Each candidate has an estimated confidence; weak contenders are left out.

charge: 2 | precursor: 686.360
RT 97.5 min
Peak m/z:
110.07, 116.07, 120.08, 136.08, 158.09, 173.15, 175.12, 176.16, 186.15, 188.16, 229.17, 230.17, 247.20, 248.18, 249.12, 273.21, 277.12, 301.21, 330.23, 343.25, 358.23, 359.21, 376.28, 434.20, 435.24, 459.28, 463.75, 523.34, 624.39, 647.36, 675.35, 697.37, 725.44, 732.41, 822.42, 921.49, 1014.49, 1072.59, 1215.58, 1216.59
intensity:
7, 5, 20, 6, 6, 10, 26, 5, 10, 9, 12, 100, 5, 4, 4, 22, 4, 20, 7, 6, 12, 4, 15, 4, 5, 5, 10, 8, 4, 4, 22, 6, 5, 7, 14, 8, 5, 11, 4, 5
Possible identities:
1. [TMT6plex]-QTSEFVFER: near certain
Calculated monoisotopic mass: 1370.7033 Da
Backbone bonds with an ion: 6 of 8
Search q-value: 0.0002
Measured neutral mass: 1370.705 Da
Fragment matches: whole tag = 230.17 | y1 = 175.12 | b4 = 675.35 | Imm-F = 120.08 | b5 = 822.42 | b1 = 358.23 | b6 = 921.49 | a1 = 330.23 | y1-17 = 158.09 | y5 = 697.37 | b2 = 459.28 | y8 = 1014.49 | y3-17 = 434.20 | a4 = 647.36

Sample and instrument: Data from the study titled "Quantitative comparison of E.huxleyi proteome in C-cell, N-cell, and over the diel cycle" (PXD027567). The sample was prepared from Emiliania huxleyi. Peptides were produced with trypsin as the protease. MS instrument: Q Exactive HF | fragmentation: HCD.